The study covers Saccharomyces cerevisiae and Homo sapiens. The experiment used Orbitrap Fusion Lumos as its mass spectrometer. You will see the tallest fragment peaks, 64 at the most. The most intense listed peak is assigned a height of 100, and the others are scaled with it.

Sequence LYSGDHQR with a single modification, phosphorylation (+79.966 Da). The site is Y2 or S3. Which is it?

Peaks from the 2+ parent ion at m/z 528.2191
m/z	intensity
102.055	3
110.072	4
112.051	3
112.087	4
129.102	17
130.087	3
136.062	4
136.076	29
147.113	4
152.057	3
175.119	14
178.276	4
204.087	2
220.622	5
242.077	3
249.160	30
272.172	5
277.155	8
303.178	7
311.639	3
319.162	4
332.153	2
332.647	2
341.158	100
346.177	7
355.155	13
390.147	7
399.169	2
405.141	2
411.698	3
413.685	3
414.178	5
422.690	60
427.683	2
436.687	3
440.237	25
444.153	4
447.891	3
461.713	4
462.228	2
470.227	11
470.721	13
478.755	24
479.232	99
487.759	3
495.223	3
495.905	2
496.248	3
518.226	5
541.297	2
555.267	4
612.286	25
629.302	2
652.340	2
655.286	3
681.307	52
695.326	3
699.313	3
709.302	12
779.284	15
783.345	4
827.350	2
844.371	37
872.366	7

The site is S3, and the peptide is written LYS(ph)GDHQR. A fit to b2 at 277.155, y6++ at 390.147 and y6 at 779.284 is obtained with S3 and not with Y2.

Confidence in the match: 99%
Ions assigned: 110.072 imm. H, 112.087 imm. R-NH3, 136.076 imm. Y, 175.119 y1, 249.160 a2, 277.155 b2, 303.178 y2, 341.158 y6-H3PO4++, 346.177 b3-H3PO4, 390.147 y6++, 422.690 y7-H3PO4++, 440.237 y3, 444.153 b3, 479.232 precursor-H3PO4++, 518.226 b5-H3PO4, 555.267 y4, 612.286 y5, 655.286 b6-H3PO4, 681.307 y6-H3PO4, 779.284 y6, 783.345 b7-H3PO4, 844.371 y7-H3PO4